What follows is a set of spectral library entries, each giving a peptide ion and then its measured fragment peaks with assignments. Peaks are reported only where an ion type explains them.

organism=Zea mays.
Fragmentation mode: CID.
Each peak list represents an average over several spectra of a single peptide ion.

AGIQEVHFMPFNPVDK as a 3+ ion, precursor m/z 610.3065
* 458.259,0.490 y4
* 459.257,0.274 y4 iso1
* 555.284,0.186 y5-NH3
* 567.613,0.213 y14^3+
* 616.305,0.188 y10^2+
* 620.786,0.240 b11-NH3^2+
* 719.362,0.220 y6
* 721.848,0.209 y12-NH3^2+
* 730.348,0.315 y12^2+
* 730.843,0.366 y12^2+ iso1
* 735.370,0.239 b7
* 785.358,0.535 y13-H2O^2+
* 794.375,1.000 y13^2+
* 816.409,0.611 y7
* 817.425,0.470 y7 iso1
* 850.913,0.368 y14^2+
* 870.913,0.185 y15-NH3^2+
* 871.425,0.169 y15-NH3^2+ iso1
* 879.431,0.425 y15^2+
* 879.923,0.615 y15^2+ iso1
* 947.448,0.277 y8
* 1094.525,0.202 y9
Chance of being right: 0.99

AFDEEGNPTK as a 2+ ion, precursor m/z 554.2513
* 191.111,0.013 a2
* 219.107,0.039 b2
* 248.156,0.021 y2
* 263.096,0.034 int. FD
* 334.133,0.088 b3
* 345.206,0.139 y3
* 463.169,0.020 b4
* 516.268,0.232 y5
* 518.724,0.068 y9^2+
* 521.177,0.015 int. FDEE
* 592.217,0.040 b5
* 627.308,0.021 y6-H2O
* 645.311,0.294 y6
* 649.242,0.020 b6
* 756.339,0.065 y7-H2O
* 763.275,0.030 b7
* 774.349,0.370 y7
* 871.365,0.097 y8-H2O
* 872.351,0.074 y8-NH3
* 889.375,1.000 y8
* 1036.446,0.051 y9
Chance of being right: 0.99

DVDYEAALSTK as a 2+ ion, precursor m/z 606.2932
* 187.105,0.088 a2
* 215.095,0.065 b2
* 272.122,0.039 int. EAA
* 330.124,0.253 b3
* 408.133,0.056 int. DYE
* 448.268,0.098 y4
* 493.181,0.052 b4
* 519.306,0.153 y5
* 590.342,0.782 y6
* 604.223,0.041 b5-H2O
* 701.373,0.106 y7-H2O
* 719.386,0.798 y7
* 864.441,0.056 y8-H2O
* 882.445,0.494 y8
* 979.459,0.103 y9-H2O
* 997.468,1.000 y9
Chance of being right: 0.99

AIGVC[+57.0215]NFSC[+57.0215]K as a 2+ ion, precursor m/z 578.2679
* 307.140,0.073 y2
* 394.169,0.121 y3
* 408.157,0.059 y6^2+
* 422.145,0.031 int. C[+57.0215]NF
* 541.235,0.120 y4
* 542.743,0.073 y9^2+
* 655.278,0.198 y5
* 798.275,0.079 y6-NH3
* 815.305,0.679 y6
* 914.373,0.140 y7
* 953.384,0.041 y8-H2O
* 954.364,0.062 y8-NH3
* 971.393,1.000 y8
Chance of being right: 0.99

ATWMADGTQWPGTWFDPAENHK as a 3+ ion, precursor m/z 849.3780
* 341.155,0.268 b3-H2O
* 490.206,0.326 b4
* 561.241,0.405 b5
* 572.252,0.237 y9^2+
* 676.265,0.407 b6
* 695.337,0.358 y6
* 699.818,0.493 y12^2+
* 700.317,0.621 y12^2+ iso1
* 792.005,0.750 y20^3+
* 792.855,0.296 y13^2+
* 810.362,0.234 y7
* 834.341,0.233 b8
* 843.360,0.471 parent-H2O^3+
* 856.880,0.196 y14^2+
* 935.916,0.413 y16^2+
* 957.436,0.230 y8
* 993.430,0.566 y17^2+
* 1028.949,1.000 y18^2+
* 1094.464,0.361 y19^2+
* 1094.967,0.547 y19^2+ iso1
* 1148.469,0.277 b10
* 1187.498,0.338 y20^2+
Chance of being right: 0.99